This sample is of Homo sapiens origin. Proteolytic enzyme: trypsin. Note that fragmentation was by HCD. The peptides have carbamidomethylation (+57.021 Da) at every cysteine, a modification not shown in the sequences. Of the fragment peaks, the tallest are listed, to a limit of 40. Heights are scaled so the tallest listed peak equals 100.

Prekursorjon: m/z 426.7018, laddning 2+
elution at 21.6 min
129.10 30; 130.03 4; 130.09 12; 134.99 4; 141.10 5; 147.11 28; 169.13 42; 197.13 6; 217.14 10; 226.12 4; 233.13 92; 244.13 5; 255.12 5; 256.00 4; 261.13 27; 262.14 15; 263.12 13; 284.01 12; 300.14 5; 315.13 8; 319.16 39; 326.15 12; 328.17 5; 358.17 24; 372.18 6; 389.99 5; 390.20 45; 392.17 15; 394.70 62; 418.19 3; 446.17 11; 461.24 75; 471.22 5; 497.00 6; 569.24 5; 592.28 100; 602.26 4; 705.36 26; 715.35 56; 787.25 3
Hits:
  M[+15.9949]LMAAGDK	0.99
Mods: oxidation on M1
Error: +1.1 ppm
Explained intensity: 70%
From protein: Parvalbumin alpha (PVALB, P20472)
Protein's organism: Homo sapiens
Order not fixed by the main ion series: none
What each peak is: y1-H2O 129.10, y1-NH3 130.09, y1 147.11, b2-CH4SO 197.13, a2 233.13, y2-H2O 244.13, b2 261.13, y2 262.14, y3 319.16, b3-CH4SO 328.17, y4 390.20, b3 392.17, precursor-CH4SO²⁺ 394.70, precursor-NH3²⁺ 418.19, y5 461.24, y6 592.28, y7 705.36